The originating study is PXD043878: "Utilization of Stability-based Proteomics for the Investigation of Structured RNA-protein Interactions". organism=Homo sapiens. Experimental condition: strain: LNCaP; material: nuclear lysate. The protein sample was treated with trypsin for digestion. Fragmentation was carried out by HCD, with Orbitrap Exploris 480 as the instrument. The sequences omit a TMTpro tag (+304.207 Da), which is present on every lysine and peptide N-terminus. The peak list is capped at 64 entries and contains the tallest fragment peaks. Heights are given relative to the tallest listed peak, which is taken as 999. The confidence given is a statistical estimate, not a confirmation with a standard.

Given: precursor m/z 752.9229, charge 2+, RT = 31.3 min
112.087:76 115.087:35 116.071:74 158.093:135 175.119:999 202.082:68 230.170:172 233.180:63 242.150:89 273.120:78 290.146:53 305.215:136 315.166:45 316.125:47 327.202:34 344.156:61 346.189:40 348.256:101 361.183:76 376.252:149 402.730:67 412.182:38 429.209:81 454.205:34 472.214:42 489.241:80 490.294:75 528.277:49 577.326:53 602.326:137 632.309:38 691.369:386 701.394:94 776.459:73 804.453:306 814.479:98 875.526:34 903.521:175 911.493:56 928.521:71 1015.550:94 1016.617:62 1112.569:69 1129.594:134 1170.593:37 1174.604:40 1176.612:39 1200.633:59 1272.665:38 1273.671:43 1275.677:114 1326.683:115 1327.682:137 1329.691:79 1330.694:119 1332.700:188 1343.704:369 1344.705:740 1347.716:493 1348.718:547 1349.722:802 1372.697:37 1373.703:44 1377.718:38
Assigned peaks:
m/z 175.119: y1 +R
m/z 290.146: y2 +D
m/z 361.183: y3 +A
m/z 489.241: y4 +Q
m/z 602.326: y5 +L
m/z 701.394: y6 +V
m/z 814.479: y7 +L
m/z 928.521: y8 +N
m/z 1015.550: y9 +S
m/z 1129.594: y10 +N
m/z 376.252: b1 +A
m/z 490.294: b2 +N
m/z 577.326: b3 +S
m/z 691.369: b4 +N
m/z 804.453: b5 +L
m/z 903.521: b6 +V
m/z 158.093: y1-NH3
m/z 273.120: y2-NH3
m/z 344.156: y3-NH3
m/z 472.214: y4-NH3
m/z 911.493: y8-NH3
m/z 1112.569: y10-NH3
m/z 348.256: a1
m/z 776.459: a5
m/z 875.526: a6
m/z 202.082: NS internal
m/z 242.150: LQ internal
m/z 315.166: SNL internal
m/z 316.125: NSN internal
m/z 327.202: NLV internal
m/z 429.209: NSNL internal
m/z 112.087: Imm-R-NH3
m/z 305.215: cleaved tag
Sequences that fit: {"ANSNLVLQADR": "firm, 99%"}
Elemental formula: C57[13C]7H110N18[15N]2O21
Calculated mass: 1503.8330 Da
Precursor error: -1.2 ppm
Intensity explained: 47%
Bond coverage: 10 of 10
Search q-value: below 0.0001